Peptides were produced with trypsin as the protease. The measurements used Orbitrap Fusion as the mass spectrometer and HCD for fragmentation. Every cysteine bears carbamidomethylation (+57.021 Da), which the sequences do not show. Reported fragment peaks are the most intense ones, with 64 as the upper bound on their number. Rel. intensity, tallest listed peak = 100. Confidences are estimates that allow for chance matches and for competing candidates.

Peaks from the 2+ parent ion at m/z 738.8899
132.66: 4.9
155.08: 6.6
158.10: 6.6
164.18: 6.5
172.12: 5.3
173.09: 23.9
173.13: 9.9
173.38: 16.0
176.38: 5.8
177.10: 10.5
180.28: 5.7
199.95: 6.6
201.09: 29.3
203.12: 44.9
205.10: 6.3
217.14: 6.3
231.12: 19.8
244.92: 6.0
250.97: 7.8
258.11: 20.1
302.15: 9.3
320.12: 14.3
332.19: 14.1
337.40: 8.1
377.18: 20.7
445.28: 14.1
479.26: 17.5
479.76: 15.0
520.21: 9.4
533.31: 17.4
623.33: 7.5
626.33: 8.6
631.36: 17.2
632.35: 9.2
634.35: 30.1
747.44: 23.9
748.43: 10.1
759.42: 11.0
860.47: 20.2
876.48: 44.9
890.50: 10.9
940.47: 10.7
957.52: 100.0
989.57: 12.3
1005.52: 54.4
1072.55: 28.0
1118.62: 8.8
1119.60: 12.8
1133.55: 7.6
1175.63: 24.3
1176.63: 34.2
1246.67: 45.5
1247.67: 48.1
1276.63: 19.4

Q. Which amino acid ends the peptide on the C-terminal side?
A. That is arginine (R).

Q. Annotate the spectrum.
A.
y5 533.31
y6 +T 634.35
y7 +I 747.44
y8 +E 876.48
y9 +E 1005.52
y10 +L 1118.62
y11 +G 1175.63
y12 +A 1246.67
b2 +MV 231.12
b3 +A 302.15
a2 203.12
y11+i 1176.63
y12+i 1247.67

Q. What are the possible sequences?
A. MVAGLEEITSGTLR [high]
Apparently also in the isolation window: AEGFDPTQWLNAK [z=2] - b2 201.09, b3 258.11, y3 332.19, y4 445.28, b5 520.21, y5 631.36, y6 759.42, y7 860.47, y8 957.52, y9 1072.55, y11 1276.63